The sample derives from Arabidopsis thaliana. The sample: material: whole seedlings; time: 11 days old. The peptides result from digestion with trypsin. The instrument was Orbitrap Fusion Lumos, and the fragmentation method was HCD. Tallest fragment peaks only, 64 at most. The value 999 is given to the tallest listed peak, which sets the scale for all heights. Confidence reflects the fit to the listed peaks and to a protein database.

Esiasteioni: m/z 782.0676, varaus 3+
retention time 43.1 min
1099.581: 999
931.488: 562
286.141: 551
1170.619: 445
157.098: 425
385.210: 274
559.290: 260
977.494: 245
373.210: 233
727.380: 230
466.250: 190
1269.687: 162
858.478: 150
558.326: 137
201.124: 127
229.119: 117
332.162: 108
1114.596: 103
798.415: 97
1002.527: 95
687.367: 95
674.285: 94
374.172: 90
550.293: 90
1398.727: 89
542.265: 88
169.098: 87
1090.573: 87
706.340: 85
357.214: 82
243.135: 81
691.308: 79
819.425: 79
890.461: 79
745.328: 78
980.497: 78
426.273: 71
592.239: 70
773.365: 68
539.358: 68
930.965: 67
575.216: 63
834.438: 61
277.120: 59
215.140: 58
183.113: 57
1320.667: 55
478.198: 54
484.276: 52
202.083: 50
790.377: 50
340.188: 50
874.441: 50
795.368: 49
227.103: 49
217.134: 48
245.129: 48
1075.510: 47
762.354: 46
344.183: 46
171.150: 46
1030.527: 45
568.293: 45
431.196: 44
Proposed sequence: GVEVVNSGGFEVAPAPFEGKPEK, probability 99%
PTMs: none
Monoisotopic mass: 2343.1747 Da
Matched intensity: 72%
Bonds covered: 14 of 22
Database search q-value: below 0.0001
Precursor neutral mass: 2343.181 Da
Assignments:
1099.581: 999 [y10]
931.488: 562 [y8]
286.141: 551 [b3]
1170.619: 445 [y11]
157.098: 425 [b2]
385.210: 274 [b4]
559.290: 260 [int PFEGK]
977.494: 245 [b20-18^2+]
373.210: 233 [y3]
727.380: 230 [none]
466.250: 190 [y8^2+]
1269.687: 162 [y12]
858.478: 150 [none]
558.326: 137 [y5]
201.124: 127 [int VE-28]
229.119: 117 [int VE]
332.162: 108 [none]
1114.596: 103 [none]
798.415: 97 [none]
1002.527: 95 [y9]
687.367: 95 [y6]
674.285: 94 [none]
374.172: 90 [int PFE]
550.293: 90 [y10^2+]
1398.727: 89 [y13]
542.265: 88 [int PAPFE]
169.098: 87 [int AP]
1090.573: 87 [none]
706.340: 85 [none]
357.214: 82 [a4]
243.135: 81 [none]
691.308: 79 [none]
819.425: 79 [none]
890.461: 79 [none]
745.328: 78 [none]
980.497: 78 [y19^2+]
426.273: 71 [none]
592.239: 70 [none]
773.365: 68 [none]
539.358: 68 [none]
930.965: 67 [y18^2+]
575.216: 63 [none]
834.438: 61 [y7]
277.120: 59 [int FE]
215.140: 58 [none]
183.113: 57 [none]
1320.667: 55 [none]
478.198: 54 [none]
484.276: 52 [b5]
202.083: 50 [int NS]
790.377: 50 [none]
340.188: 50 [none]
874.441: 50 [none]
795.368: 49 [none]
227.103: 49 [int PE]
217.134: 48 [int PF-28]
245.129: 48 [int PF]
1075.510: 47 [b11]
762.354: 46 [none]
344.183: 46 [none]
171.150: 46 [none]
1030.527: 45 [none]
568.293: 45 [none]
431.196: 44 [int PFEG]